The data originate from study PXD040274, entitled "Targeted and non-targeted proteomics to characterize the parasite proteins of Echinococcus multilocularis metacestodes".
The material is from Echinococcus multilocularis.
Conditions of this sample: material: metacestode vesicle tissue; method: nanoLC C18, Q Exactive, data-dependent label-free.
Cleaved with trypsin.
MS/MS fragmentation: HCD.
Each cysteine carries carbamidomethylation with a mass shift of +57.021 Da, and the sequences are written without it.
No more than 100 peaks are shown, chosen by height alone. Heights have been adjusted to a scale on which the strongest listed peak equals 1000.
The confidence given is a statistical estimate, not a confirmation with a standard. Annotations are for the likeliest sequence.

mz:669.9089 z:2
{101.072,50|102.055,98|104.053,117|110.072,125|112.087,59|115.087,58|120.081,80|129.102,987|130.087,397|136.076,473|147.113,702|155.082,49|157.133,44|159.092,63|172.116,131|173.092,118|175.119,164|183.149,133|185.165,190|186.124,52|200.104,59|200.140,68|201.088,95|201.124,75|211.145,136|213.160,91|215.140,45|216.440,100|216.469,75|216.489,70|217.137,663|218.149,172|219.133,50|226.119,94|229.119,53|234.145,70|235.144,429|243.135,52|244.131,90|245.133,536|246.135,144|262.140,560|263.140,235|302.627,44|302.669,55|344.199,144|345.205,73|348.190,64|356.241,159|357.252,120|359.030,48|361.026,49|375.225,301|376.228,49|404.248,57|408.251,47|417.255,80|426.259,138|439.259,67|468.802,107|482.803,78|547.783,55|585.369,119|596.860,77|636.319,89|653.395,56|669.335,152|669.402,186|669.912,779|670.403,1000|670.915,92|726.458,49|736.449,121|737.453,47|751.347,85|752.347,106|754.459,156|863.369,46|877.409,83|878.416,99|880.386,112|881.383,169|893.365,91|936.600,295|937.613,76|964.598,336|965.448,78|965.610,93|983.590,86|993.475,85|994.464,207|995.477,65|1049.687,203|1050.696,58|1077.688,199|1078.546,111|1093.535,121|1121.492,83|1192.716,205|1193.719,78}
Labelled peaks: y1 +K at 147.113; y2 +D at 262.140; y3 +L at 375.225; y5 +PI at 585.369; y9 at 983.590; b2 +AK at 200.140; b3 +R at 356.241; b7 at 754.459; b8++ +P at 426.259; b9 +I at 964.598; b9++ at 482.803; b10 +L at 1077.688; b11 +D at 1192.716; b11++ at 596.860; y1-H2O at 129.102; y1-NH3 at 130.087; y2-H2O at 244.131; b7-H2O at 736.449; b8-H2O++ at 417.255; a9 at 936.600; a10 at 1049.687; prec++ at 669.912; int. PILD at 439.259; imm R-NH3 at 112.087; y3 isotope at 376.228; b7-H2O isotope at 737.453; a10 isotope at 1050.696; b11 isotope at 1193.719
Matches:
1. AKRPLSTPILDK: 99%
Modifications: none | Molecular formula: C60H107N17O17 | Precursor mass error: +0.1 ppm | Explained intensity: 41% | Backbone bonds with an ion: 7 of 11 | Protein match: deoxyribose-phosphate aldolase (EmuJ_000162000, A0A087W010) | Position in protein: 73-84 | Protein's organism: Echinococcus multilocularis | Residues the ladder does not order: A1-K2, P4-T7